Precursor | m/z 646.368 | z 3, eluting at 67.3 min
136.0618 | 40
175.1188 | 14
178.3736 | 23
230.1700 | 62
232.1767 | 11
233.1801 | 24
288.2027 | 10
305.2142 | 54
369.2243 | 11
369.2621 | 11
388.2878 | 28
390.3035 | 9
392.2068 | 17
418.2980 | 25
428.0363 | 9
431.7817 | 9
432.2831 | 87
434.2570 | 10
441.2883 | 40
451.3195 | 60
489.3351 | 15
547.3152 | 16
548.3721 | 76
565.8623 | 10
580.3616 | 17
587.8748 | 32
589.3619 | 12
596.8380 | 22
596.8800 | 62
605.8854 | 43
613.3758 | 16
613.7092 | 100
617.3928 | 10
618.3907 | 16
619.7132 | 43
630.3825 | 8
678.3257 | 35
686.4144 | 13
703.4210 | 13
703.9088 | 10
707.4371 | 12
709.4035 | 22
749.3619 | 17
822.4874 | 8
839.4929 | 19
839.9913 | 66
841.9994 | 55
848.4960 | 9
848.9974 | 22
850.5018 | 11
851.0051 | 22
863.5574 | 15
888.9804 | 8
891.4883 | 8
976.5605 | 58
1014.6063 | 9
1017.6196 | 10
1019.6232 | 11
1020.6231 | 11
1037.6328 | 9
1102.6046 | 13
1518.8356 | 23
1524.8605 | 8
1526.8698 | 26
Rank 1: [TMTpro]-K[TMTpro]GS[Phospho]PGLEEK[TMTpro]
Confidence: 99%
Modifications: a TMTpro tag on the N-terminus, a TMTpro tag on K1, phosphorylation on S3 and a TMTpro tag on K9; Molecular formula: C64[13C]21H145N14[15N]6O27P; Calculated mass: 1936.0852 Da; Species: Mus musculus; Residues whose order the peaks leave open: G2-S3, P4-G5
Annotated peaks:
613.7092 → parent-H3PO4³⁺
432.2831 → b3-H3PO4²⁺
451.3195 → y1
976.5605 → y6
305.2142 → cleaved tag
709.4035 → y3
580.3616 → y2
863.5574 → b3-H3PO4
1102.6046 → y8-H3PO4
369.2621 → b1²⁺
565.8623 → b6-H3PO4²⁺
822.4874 → y4
630.3825 → b7-H3PO4²⁺

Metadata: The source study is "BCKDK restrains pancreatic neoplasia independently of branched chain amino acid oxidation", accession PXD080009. The sample analysed here came from Mus musculus. Cleaved with trypsin. MS/MS on Orbitrap Fusion Lumos, fragmentation by HCD.